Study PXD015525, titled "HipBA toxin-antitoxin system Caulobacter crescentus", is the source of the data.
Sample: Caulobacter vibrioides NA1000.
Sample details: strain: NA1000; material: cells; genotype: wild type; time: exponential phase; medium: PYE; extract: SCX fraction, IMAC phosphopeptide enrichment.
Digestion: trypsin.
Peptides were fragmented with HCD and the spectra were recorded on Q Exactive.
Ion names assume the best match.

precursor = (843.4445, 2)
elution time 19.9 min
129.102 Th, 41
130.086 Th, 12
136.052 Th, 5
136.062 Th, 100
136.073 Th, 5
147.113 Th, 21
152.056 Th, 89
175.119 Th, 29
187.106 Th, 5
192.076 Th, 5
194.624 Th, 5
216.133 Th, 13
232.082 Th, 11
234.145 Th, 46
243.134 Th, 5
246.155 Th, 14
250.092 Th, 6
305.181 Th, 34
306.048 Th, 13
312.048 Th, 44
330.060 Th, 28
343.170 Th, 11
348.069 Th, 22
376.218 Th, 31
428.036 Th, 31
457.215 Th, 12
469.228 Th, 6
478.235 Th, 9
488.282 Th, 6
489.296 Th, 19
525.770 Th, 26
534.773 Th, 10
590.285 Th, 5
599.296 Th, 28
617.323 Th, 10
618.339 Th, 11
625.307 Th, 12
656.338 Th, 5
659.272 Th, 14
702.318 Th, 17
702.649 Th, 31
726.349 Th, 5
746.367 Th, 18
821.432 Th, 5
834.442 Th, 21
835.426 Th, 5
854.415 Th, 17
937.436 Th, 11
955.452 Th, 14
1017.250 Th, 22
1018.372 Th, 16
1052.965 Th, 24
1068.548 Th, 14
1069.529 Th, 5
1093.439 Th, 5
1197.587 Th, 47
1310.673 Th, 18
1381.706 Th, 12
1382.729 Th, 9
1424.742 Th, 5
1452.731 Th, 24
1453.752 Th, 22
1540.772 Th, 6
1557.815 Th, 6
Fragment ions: 147.11 [y1 +K]; 234.15 [y2 +S]; 305.18 [y3 +A]; 376.22 [y4 +A]; 489.30 [y5 +I]; 618.34 [y6 +E]; 343.17 [b3 +[Formyl]-TGR]; 457.22 [b4 +N]; 625.31 [b6 +PA]; 726.35 [b7 +T]; 854.42 [b9 +GA]; 955.45 [b10 +T]; 478.24 [b10^2+]; 1068.55 [b11 +I]; 534.77 [b11^2+]; 1197.59 [b12 +E]; 599.30 [b12^2+]; 1310.67 [b13 +I]; 1381.71 [b14 +A]; 1452.73 [b15 +A]; 129.10 [y1-H2O]; 130.09 [y1-NH3]; 216.13 [y2-H2O]; 937.44 [b10-H2O]; 469.23 [b10-H2O^2+]; 525.77 [b11-H2O^2+]; 590.29 [b12-H2O^2+]; 1424.74 [a15]; 834.44 [prec-H2O^2+]; 243.13 [int(IE)]
Best candidate: [Formyl]-TGRNPATGATIEIAASK (0.50); alternatively T[Formyl]GRNPATGATIEIAASK (0.15)
Localization is not certain.
Observed mass: 1684.874 Da